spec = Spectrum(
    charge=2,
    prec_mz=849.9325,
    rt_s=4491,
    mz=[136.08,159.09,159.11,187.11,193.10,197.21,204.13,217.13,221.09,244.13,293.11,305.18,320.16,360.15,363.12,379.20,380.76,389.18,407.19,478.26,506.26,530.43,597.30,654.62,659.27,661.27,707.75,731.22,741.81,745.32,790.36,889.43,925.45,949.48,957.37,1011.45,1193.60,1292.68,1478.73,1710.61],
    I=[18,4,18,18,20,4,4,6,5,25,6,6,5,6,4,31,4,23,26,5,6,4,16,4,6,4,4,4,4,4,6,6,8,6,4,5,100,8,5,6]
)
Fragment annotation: imm. Y 136.08; a2 159.11; b2 187.11; internal GY-28 193.10; y2 204.13; internal GY 221.09; b3 244.13; y3 305.18; internal VGY 320.16; internal PFD 360.15; a4 379.20; b4-18 389.18; b4 407.19; a5 478.26; b5 506.26; y11^2+ 597.30; y9 949.48; y11 1193.60; y12 1292.68
Best match: SVGYVPFDSETLVTGK (confidence 90%)
Error: -0.5 ppm | Intensity explained: 77% | Bond coverage: 7 of 15 | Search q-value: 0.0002 | Taxon: Candidatus Thiodictyon | Measured neutral mass: 1697.850 Da | Order taken from the database: S1-V2, P6-F7, D8-V13, G15-K16

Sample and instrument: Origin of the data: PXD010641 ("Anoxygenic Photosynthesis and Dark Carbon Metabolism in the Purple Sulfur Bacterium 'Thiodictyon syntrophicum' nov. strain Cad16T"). The sample was sourced from Candidatus Thiodictyon syntrophicum str. Cad16. Sample details: strain: Cad16T; genome: GCA_002813775.1; material: cells from in situ dialysis bag culture; medium: autotrophic Pfennig's medium II; setting: Lake Cadagno chemocline, in situ. The peptides result from digestion with trypsin. MS/MS on Q Exactive, fragmentation by HCD.